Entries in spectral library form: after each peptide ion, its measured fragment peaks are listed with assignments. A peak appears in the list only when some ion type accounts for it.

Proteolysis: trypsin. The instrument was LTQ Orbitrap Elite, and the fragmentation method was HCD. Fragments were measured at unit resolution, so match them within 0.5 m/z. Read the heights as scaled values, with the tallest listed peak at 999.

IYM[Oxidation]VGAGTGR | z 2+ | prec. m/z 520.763
136.1; 290 = imm Y / 249.2; 575 = a(2) / 277.2; 227 = b(2) / 382.8; 318 = y(8)++ / 390.2; 200 = y(4) / 424.2; 333 = b(3) / 425.2; 65 = b(3) 13C / 461.3; 152 = y(5) /
464.3; 243 = y(9)++ / 518.3; 999 = y(6) / 617.3; 997 = y(7) / 618.4; 180 = y(7) 13C / 764.5; 661 = y(8) / 765.5; 193 = y(8) 13C / 927.4; 132 = y(9) / 928.5; 76 = y(9) 13C
Reliability: 99%

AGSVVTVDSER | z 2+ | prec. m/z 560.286
129.1; 41 = b(2) / 175.1; 47 = y(1) / 198.1; 122 = b(3)-H2O / 216.1; 150 = b(3) / 287.2; 151 = y(2)-NH3 or a(4) / 297.2; 319 = b(4)-H2O / 315.2; 184 = b(4) / 386.3; 97 = a(5) /
391.2; 123 = y(3) / 396.2; 81 = b(5)-H2O / 403.3; 43 = y(7)++ / 414.3; 64 = b(5) / 497.3; 38 = b(6)-H2O / 506.3; 211 = y(4) / 551.5; 78 = prec-H2O++ / 605.3; 268 = y(5) /
606.4; 37 = y(5) 13C / 706.3; 999 = y(6) / 707.3; 276 = y(6) 13C / 787.4; 38 = y(7)-H2O / 805.5; 872 = y(7) / 806.4; 324 = y(7) 13C / 904.5; 77 = y(8) / 905.5; 39 = y(8) 13C /
991.5; 35 = y(9)
Reliability: 99%